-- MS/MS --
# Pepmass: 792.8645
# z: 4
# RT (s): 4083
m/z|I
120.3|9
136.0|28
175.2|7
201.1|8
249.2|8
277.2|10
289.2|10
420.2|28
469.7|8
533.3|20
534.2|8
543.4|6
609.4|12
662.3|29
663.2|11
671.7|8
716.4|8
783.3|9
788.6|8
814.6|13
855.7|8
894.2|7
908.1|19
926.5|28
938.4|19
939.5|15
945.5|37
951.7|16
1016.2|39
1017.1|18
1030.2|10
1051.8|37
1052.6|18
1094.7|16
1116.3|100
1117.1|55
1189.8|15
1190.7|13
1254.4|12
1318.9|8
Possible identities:
#1 GDYGPPGREMDTARTPLSEAEFEEIMNR	very strong, 99%
PTMs: none | Elemental formula: C133H206N38O48S2 | Theoretical neutral mass: 3167.4288 Da | Intensity explained: 68% | Bond coverage: 14 of 27 | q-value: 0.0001 | Taxon: Mus musculus | Precursor neutral mass: 3167.429 Da
Matched peaks:
F immonium 120.3
Y immonium 136.0
y1 175.2
y2 289.2
y3 420.2
y7 2+ 469.7
y4 533.3
y5 662.3
y5 isotope 663.2
b8-NH3 or y13 2+ 783.3
p-H2O 4+ 788.6
y23 3+ 894.2
b17 2+ 908.1
y24 3+ 926.5
y7 938.4
y25 3+ 945.5
b18 2+ 951.7
b19 2+ 1016.2
b20 2+ 1051.8
b21 2+ 1116.3
b22 2+ 1189.8
b23 2+ or y21-H2O 2+ 1254.4
b24 2+ 1318.9

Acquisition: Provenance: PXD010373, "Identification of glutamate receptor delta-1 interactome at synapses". The sample material stems from Mus musculus. Cleaved with trypsin. Peptides were fragmented with HCD and the spectra were recorded on Orbitrap Fusion Lumos. Fragments were measured at unit resolution, so match them within 0.5 m/z.